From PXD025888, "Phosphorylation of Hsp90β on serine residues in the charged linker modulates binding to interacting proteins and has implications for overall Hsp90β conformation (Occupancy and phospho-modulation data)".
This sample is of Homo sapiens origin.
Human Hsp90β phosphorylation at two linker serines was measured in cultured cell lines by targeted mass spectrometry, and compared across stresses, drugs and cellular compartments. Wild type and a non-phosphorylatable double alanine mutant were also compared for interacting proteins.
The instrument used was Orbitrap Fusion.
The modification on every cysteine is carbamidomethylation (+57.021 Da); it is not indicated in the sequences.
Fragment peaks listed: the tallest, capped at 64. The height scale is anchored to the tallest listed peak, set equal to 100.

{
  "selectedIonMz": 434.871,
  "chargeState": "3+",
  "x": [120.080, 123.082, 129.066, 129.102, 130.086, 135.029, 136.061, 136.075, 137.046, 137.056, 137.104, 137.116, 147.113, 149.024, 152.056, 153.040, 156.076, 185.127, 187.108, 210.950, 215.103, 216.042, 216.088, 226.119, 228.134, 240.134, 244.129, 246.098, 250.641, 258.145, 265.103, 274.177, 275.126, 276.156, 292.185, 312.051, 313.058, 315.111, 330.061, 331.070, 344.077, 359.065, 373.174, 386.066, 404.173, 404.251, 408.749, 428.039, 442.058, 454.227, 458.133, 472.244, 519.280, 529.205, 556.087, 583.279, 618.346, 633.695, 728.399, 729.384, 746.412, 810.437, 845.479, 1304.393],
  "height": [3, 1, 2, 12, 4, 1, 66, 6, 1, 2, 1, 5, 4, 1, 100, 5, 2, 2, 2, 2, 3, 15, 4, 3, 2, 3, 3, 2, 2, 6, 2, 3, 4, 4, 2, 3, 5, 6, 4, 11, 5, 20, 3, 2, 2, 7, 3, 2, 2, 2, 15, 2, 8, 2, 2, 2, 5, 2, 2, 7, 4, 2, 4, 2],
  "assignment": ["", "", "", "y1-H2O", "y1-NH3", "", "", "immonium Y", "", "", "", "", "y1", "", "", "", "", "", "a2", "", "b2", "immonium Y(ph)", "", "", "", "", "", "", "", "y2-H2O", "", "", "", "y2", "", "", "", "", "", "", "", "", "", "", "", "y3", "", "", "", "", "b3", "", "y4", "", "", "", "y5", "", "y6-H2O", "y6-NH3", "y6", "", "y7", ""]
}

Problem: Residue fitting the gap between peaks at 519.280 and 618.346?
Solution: The step is 99.066; valine (V) has residue mass 99.068 and matches it.

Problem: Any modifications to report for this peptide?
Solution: Yes, phosphorylation on Y3.

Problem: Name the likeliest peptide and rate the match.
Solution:
1. VDY[Phospho]VQVDKEK (99%)

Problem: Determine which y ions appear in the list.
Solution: y1, y2, y3, y4, y5, y6 and y7.

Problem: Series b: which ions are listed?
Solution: b2 and b3.

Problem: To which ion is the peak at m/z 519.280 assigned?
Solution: That peak, m/z 519.280, is y4: the last 4 residues (DKEK), charge 1+.

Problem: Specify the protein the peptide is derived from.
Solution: GRB2-associated-binding protein 2 (GAB2, Q9UQC2), residues 641 to 650.